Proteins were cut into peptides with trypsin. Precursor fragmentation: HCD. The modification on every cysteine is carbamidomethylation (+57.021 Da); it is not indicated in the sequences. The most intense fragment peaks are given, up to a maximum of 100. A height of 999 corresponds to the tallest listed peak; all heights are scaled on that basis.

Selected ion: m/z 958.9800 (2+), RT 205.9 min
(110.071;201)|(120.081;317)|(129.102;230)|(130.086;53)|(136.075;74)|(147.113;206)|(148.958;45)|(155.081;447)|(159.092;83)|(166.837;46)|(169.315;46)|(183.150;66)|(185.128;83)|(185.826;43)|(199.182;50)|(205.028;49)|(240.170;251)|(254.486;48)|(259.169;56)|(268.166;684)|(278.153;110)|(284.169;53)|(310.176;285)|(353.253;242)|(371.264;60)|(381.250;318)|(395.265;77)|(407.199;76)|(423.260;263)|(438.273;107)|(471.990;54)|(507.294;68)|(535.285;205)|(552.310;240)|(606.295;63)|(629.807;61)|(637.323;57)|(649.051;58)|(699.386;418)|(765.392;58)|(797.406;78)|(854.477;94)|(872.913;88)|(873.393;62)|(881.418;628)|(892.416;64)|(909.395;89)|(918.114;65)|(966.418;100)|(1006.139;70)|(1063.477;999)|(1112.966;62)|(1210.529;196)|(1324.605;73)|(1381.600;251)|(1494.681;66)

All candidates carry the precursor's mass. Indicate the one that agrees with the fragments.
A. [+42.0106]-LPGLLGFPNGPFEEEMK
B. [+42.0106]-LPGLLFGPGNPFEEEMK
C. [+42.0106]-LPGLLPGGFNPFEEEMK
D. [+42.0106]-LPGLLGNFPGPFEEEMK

Answer: D

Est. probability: 99%
Fragment assignments: y1 at 147.113 | y2 at 278.153 | y3 at 407.199 | y7 at 909.395 | y8 at 966.418 | y9 at 1063.477 | y10 at 1210.529 | y11 at 1324.605 | y12 at 1381.600 | y13 at 1494.681 | y16 2+ at 881.418 | b3 at 310.176 | b4 at 423.260 | b8 at 854.477 | y1-H2O at 129.102 | y1-NH3 at 130.086 | y16-NH3 2+ at 872.913 | a4 at 395.265 | internal-PG at 155.081 | internal-PGL at 268.166 | internal-PGLL at 381.250 | internal-PGLLG at 438.273 | internal-PGLLGN at 552.310 | immonium F at 120.081